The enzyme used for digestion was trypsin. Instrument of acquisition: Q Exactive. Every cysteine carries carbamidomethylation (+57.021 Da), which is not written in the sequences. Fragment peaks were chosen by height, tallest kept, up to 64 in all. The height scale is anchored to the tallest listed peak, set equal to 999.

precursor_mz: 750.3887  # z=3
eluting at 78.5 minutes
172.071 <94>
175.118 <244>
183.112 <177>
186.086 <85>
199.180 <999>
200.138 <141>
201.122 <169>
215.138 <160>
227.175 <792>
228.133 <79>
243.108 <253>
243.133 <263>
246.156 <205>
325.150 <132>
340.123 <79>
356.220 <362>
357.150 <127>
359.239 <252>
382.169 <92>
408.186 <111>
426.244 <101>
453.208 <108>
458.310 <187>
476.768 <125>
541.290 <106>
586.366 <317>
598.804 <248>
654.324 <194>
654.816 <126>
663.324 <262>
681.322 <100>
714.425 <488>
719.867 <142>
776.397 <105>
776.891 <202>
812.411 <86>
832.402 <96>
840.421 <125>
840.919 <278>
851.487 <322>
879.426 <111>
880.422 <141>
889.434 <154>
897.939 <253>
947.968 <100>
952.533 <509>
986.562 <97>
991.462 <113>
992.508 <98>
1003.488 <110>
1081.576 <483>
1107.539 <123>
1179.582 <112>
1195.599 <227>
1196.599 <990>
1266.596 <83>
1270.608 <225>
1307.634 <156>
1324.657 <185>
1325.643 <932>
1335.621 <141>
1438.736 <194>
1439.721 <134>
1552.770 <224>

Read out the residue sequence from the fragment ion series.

Precursor neutral mass is 2248.144 Da (m/z 750.3887, charge state 3+).

y ions read from the C-terminal end; the starting point is water plus a proton (19.018):
y1 175.118: +156.100 = R
y2 246.156: +71.038 = A
y3 359.239: +113.083 = L/I
y4 458.310: +99.071 = V
y5 586.366: +128.056 = Q
y6 714.425: +128.059 = Q
y7 851.487: +137.062 = H
y8 952.533: +101.046 = T
y9 1081.576: +129.043 = E
y10 1196.599: +115.023 = a mass that would fit D
y11 1325.643: +129.044 = E
y12 1438.736: +113.093 = L/I
y13 1552.770: +114.034 = N
Interval from the last y ion to the full peptide (MH+): 696.38 = a gap, not read here

b ladder, starting at 1.007 for a proton, read from the N-terminus:
b2 227.175: +226.168 = a mass that would fit L/I + L/I
b3 356.220: +129.045 = E

Joining the ladders at b 356.220 and y 1552.770: 341.17 = a gap, not read here

Partial sequence: [gap 226.168]E[gap 341.17]NLE[gap 115.023]ETHQQVLAR. Each L may be isoleucine.

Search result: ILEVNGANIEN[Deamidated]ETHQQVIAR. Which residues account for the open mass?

The gap of 226.168 is IL, calculated 226.168.
The gap of 341.17 is VNGA, calculated 341.170.
The gap of 115.023 is N[Deamidated], calculated 115.027.
The peptide's calculated mass is 2248.145 Da.

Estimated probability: 0.99
Annotated peaks: a2 (199.180), y10 (1196.599), y11 (1325.643), b2 (227.175), y8 (952.533), y6 (714.425), y9 (1081.576), b3 (356.220), y7 (851.487), y5 (586.366), y15(2+) (840.919), int(LE) (243.133), y11(2+) (663.324), y16(2+) (897.939), int(NGA) (243.108), y3 (359.239), y10(2+) (598.804), y1 (175.118), y13 (1552.770), y2 (246.156), y13(2+) (776.891), y12 (1438.736), y11-H2O(2+) (654.324), y4 (458.310), int(LE-CO) (215.138), y11-H2O (1307.634), y16-NH3(2+) (889.434), y12(2+) (719.867), int(NI-CO) (200.138), int(NGAN) (357.150), y11-NH3(2+) (654.816), y8(2+) (476.768), y10-NH3 (1179.582), y18-NH3(2+) (1003.488), y9(2+) (541.290), y7(2+) (426.244), b15(2+) (832.402), int(NG) (172.071), y14(2+) (812.411), int(AN) (186.086), int(NI) (228.133)